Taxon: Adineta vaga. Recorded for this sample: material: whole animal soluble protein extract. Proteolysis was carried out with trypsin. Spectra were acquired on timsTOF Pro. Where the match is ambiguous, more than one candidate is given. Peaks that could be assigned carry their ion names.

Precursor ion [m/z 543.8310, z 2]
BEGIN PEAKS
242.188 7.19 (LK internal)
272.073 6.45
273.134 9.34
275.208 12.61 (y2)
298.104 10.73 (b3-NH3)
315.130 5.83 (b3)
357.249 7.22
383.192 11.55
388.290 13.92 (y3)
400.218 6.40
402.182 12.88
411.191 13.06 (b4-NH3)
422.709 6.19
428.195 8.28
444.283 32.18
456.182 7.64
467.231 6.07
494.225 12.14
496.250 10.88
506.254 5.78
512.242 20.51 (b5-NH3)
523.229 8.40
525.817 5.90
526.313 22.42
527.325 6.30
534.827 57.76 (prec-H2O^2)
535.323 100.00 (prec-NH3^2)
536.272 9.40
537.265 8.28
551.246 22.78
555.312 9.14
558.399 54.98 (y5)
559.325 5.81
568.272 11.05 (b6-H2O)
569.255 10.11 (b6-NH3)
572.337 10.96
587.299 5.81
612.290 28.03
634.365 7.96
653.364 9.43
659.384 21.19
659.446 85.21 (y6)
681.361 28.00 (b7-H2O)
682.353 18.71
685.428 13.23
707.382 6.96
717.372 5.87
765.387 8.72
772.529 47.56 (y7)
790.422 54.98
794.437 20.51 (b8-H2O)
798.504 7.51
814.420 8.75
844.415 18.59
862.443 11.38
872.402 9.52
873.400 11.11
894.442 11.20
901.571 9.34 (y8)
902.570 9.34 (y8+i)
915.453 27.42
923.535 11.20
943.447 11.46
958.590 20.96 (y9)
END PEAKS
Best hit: QGELTGLLKK (prob. 0.99)
Elemental formula: C48H87N13O15; Backbone bonds with an ion: 7 of 9; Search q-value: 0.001; Observed mass: 1085.647 Da